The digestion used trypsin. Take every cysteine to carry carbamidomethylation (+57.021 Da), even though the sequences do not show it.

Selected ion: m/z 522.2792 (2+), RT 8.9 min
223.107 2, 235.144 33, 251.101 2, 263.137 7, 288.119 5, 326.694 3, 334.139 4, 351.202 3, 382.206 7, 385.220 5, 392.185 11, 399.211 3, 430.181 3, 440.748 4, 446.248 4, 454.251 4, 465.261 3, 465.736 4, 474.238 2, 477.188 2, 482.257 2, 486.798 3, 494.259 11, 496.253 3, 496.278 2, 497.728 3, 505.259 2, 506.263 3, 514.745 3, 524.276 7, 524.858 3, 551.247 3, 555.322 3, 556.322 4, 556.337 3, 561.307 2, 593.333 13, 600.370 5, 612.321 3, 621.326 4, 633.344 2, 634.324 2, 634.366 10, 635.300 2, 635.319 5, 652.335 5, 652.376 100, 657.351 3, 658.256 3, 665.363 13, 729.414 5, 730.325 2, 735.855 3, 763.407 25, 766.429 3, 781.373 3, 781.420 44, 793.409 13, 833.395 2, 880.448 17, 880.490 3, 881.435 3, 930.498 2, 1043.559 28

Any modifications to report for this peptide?
No reportable modification.

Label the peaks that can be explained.
y3+ +THK at 385.220; y5+ +GL at 555.322; y6+ +P at 652.376; y6++ at 326.694; y7+ +E at 781.420; y8+ +V at 880.490; y8++ at 440.748; b2+ +YV at 263.137; b3+ +E at 392.185; y6-H2O+ at 634.366; y7-H2O+ at 763.407; y7-H2O++ at 382.206; a2+ at 235.144

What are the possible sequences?
YVEPGLTHK
Reliability: almost certain, 99%
Other contenders: nothing close

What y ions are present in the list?
y3, y5, y6, y7 and y8.